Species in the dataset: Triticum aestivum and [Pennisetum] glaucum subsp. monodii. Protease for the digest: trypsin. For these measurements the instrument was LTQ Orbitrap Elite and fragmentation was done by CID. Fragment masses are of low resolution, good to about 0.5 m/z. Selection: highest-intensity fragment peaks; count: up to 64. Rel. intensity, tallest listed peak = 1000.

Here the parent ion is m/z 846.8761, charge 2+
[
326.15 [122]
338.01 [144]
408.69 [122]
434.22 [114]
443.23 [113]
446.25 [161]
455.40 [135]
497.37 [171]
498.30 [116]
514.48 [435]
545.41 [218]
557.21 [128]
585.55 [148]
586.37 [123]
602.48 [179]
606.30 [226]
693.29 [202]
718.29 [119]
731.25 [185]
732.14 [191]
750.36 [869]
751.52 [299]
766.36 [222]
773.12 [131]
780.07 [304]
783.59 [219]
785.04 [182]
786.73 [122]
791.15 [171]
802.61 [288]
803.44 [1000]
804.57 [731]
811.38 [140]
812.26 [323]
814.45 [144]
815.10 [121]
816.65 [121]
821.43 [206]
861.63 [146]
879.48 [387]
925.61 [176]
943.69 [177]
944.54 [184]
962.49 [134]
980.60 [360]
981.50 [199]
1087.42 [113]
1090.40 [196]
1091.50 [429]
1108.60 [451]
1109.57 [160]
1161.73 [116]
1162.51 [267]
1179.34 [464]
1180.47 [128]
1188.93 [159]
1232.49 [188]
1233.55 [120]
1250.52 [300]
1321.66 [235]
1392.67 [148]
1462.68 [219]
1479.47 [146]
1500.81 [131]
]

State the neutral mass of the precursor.
By the relation M = (m/z − 1.00728) × 2, M is 1691.738 Da.

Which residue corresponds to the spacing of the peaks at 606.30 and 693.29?
The spacing of 86.99 matches serine (S), whose residue mass is 87.03.

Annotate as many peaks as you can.
y4 at 434.22; y6 at 606.30; y7 at 693.29; y8 at 750.36; y9 at 879.48; y10 at 980.60; y11 at 1108.60; y12 at 1179.34; y13 at 1250.52; y14 at 1321.66; y15 at 1392.67; y16 at 1479.47; b5 at 443.23; b6 at 514.48; b7 at 585.55; b9 at 814.45; b10 at 943.69; b12 at 1087.42; y10-H2O at 962.49; y11-NH3 at 1091.50; y12-NH3 at 1162.51; y13-H2O at 1232.49; y16-NH3 at 1462.68; b6-NH3 at 497.37; b10-H2O at 925.61; b17-H2O at 1500.81; y8 iso1 at 751.52; y10 iso1 at 981.50; y11 iso1 at 1109.57; y12 iso1 at 1180.47; y13-H2O iso1 at 1233.55

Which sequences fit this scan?
NVSAAAAQTEGSGDDGSR (very strong)

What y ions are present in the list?
y4, y6, y7, y8, y9, y10, y11, y12, y13, y14, y15 and y16.

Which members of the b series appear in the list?
b5, b6, b7, b9, b10 and b12.

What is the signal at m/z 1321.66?
The peak at m/z 1321.66 is the ion y14, which here means the last 14 residues (AAAQTEGSGDDGSR), charge 1+.